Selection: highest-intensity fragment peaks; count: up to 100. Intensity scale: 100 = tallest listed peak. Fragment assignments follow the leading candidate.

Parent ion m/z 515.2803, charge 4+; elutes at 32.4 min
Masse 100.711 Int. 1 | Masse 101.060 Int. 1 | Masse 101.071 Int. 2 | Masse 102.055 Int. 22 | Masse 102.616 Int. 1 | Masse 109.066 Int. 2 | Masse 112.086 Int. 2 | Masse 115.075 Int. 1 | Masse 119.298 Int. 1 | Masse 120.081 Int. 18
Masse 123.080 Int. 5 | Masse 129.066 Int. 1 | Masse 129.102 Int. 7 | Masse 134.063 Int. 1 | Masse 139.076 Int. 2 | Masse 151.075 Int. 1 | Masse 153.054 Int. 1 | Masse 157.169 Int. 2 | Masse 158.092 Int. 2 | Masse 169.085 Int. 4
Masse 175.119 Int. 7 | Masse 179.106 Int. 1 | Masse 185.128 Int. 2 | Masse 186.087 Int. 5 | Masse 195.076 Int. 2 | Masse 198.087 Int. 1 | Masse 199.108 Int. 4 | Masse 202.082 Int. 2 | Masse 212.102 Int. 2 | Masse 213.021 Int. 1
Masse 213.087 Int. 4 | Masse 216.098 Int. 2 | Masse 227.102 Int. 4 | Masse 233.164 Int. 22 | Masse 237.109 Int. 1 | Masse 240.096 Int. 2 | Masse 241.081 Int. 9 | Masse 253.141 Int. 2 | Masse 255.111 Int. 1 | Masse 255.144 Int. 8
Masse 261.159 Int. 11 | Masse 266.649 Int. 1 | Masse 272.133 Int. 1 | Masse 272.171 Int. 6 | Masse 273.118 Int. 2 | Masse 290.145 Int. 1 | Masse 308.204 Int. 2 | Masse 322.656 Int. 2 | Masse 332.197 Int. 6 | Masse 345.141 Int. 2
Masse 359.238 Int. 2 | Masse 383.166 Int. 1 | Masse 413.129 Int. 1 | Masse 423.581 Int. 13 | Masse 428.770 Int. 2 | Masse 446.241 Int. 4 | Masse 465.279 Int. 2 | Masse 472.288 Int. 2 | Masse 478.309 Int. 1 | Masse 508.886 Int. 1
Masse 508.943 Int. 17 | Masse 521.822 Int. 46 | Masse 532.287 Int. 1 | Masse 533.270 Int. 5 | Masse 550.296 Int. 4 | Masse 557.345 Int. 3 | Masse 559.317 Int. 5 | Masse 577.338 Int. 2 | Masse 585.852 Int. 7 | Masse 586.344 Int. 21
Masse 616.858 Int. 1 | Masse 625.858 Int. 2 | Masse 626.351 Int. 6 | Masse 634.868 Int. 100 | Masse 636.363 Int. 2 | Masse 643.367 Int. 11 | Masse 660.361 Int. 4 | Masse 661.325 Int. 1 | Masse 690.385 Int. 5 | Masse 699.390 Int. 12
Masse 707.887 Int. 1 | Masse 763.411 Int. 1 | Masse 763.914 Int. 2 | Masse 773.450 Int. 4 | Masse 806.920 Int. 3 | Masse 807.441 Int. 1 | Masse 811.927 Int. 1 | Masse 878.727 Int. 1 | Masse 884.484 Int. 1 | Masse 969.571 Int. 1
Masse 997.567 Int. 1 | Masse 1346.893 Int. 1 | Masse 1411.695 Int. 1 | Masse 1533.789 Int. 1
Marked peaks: y1 +R = 175.119, y2 +P = 272.171, y4 +SL = 472.288, y5 +S = 559.317, y6 +T = 660.361, y7 +L = 773.450, y8^2+ +R = 465.279, y9^2+ +I = 521.822, y10^2+ +E = 586.344, y11^2+ +P = 634.868, y11^3+ = 423.581, y12^2+ +E = 699.390, y13^2+ +Q = 763.411, b2 +FI = 261.159, b3 +A = 332.197, b4 +N = 446.241, b5 +S = 533.270, b6 +Q = 661.325, y1-17 = 158.092, y2-17 = 255.144, y10-18^2+ = 577.338, y11-18^2+ = 625.858, y11-17^2+ = 626.351, y12-18^2+ = 690.385, a2 = 233.164, int. IA = 185.128, int. AN = 186.087, int. SQ-18 = 198.087, int. EP-28 = 199.108, int. NS = 202.082, int. SQ = 216.098, int. EP = 227.102, int. ANS-18 = 255.111, int. ANS = 273.118, int. SQE = 345.141, Q immonium = 101.071, E immonium = 102.055, R-17 immonium = 112.086, F immonium = 120.081, y13^2+ isotope = 763.914
Proposed peptide: FIANSQEPEIRLTSSLPR
ID confidence: secure
PTMs: none
Formula: C90H148N26O29
Precursor error: +0.7 ppm
Intensity explained: 73%
Source protein: Protein MENT (MENT, Q9BUN1)
Location: 139-156
Order not shown by the fragments: F1-I2, S15-L16

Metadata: Origin (species): Homo sapiens. Sample details: material: ejaculated spermatozoa. The protease here was trypsin. Fragmentation: HCD.